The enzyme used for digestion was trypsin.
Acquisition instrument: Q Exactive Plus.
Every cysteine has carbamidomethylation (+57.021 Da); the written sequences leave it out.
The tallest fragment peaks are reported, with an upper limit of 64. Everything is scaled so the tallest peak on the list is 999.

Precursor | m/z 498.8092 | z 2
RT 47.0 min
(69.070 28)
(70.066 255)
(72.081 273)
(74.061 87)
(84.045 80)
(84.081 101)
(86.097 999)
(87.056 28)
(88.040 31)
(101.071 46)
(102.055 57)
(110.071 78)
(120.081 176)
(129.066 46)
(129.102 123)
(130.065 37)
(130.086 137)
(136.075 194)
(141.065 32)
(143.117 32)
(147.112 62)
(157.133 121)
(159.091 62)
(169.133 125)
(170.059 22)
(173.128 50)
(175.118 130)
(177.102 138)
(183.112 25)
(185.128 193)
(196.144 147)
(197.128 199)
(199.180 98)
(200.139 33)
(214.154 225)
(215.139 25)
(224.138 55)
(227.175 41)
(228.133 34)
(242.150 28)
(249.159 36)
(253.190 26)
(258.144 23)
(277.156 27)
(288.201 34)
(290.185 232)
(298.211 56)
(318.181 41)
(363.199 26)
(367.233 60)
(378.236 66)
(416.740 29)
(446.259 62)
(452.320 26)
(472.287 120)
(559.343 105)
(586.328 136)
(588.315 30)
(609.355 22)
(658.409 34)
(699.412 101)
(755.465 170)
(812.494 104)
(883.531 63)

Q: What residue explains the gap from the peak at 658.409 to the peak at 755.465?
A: The distance between the peaks is 97.056, which fits the residue mass of proline (P), 97.053.

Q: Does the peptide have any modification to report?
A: No, there is none to report.

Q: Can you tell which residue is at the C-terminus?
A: Residue: lysine (K).

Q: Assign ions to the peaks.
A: 70.066: imm P | 72.081: imm V | 84.045: imm E-H2O | 84.081: imm K-NH3 | 86.097: imm L/I | 101.071: a1 | 102.055: imm E | 129.102: y1-H2O | 130.086: y1-NH3 | 147.112: y1 | 169.133: PV-CO internal | 197.128: PV internal | 214.154: a2 | 224.138: b2-H2O | 242.150: b2 | 258.144: y2-H2O | 367.233: PVLG internal | 378.236: y7 2+ | 446.259: y4 | 559.343: y5 | 609.355: PVLGLE internal | 658.409: y6 | 755.465: y7

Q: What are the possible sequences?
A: {"QLPVLGLEK": 0.99}

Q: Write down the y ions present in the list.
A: y1, y4, y5, y6 and y7.

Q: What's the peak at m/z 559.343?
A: Ion y5 is the peak at m/z 559.343: the last 5 residues (LGLEK), charge 1+.

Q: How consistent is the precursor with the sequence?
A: Against the calculated m/z of 498.8080, the error is +2.3 ppm.

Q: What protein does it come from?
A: Uncharacterized protein (PTTT1_LOCUS1581, A0A8J9WZB4), residues 70 to 78.